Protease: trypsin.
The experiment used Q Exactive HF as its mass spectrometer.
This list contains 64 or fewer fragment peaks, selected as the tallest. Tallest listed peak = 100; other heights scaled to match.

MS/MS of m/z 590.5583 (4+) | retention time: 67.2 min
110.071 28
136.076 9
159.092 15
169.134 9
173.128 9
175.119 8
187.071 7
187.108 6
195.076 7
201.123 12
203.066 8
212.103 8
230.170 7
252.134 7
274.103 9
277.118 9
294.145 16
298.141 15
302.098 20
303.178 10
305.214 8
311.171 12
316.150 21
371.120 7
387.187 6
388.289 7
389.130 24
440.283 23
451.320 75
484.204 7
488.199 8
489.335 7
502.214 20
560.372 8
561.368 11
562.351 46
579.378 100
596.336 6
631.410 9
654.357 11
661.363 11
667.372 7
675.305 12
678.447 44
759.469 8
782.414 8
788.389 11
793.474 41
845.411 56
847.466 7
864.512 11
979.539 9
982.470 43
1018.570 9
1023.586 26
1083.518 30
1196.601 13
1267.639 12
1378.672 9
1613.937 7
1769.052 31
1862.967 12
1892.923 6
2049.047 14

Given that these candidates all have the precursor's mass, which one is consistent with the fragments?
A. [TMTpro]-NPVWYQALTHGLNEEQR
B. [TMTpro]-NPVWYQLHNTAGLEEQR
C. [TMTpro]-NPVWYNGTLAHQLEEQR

A, [TMTpro]-NPVWYQALTHGLNEEQR.

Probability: 99%
Fragment ions:
- 110.071: Imm-H
- 136.076: Imm-Y
- 159.092: Imm-W
- 175.119: y1
- 303.178: y2
- 305.214: cleaved tag
- 675.305: y5
- 788.389: y6
- 845.411: y7
- 982.470: y8
- 1083.518: y9
- 1196.601: y10
- 1267.639: y11
- 1378.672: y12-NH3